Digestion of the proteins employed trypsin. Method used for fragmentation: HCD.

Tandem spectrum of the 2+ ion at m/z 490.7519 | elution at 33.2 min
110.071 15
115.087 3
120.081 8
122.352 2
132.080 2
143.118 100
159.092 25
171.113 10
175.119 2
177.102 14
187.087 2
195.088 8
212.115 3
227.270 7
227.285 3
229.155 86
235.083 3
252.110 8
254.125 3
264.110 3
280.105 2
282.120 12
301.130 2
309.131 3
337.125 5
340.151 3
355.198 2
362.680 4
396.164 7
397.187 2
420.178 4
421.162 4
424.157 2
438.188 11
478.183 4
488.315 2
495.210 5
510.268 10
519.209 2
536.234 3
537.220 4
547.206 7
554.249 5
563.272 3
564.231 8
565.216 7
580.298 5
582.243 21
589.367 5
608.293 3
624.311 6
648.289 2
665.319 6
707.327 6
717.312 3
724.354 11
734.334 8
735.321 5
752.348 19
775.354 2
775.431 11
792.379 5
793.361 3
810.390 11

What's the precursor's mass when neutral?
The m/z less the proton mass (1.00728), all multiplied by 2, is 979.489 Da.

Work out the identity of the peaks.
229.155 -> y2, 510.268 -> y5, 624.311 -> y6, 810.390 -> y7, 171.113 -> b2, 608.293 -> b5, 665.319 -> b6, 752.348 -> b7, 355.198 -> y4-H2O, 792.379 -> y7-H2O, 793.361 -> y7-NH3, 397.187 -> y7-NH3++, 648.289 -> b6-NH3, 734.334 -> b7-H2O, 735.321 -> b7-NH3, 143.118 -> a2, 580.298 -> a5, 724.354 -> a7, 195.088 -> HG internal, 252.110 -> NH internal, 264.110 -> HGS-H2O internal, 282.120 -> HGS internal, 301.130 -> WN internal, 309.131 -> NHG internal, 396.164 -> NHGS internal, 438.188 -> WNH internal, 495.210 -> WNHG internal, 110.071 -> imm(H), 159.092 -> imm(W)

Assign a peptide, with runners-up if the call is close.
  GIWNHGSPL (confidence 99%)

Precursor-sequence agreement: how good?
The theoretical value, m/z 490.7511, yields a relative error of +1.7 ppm.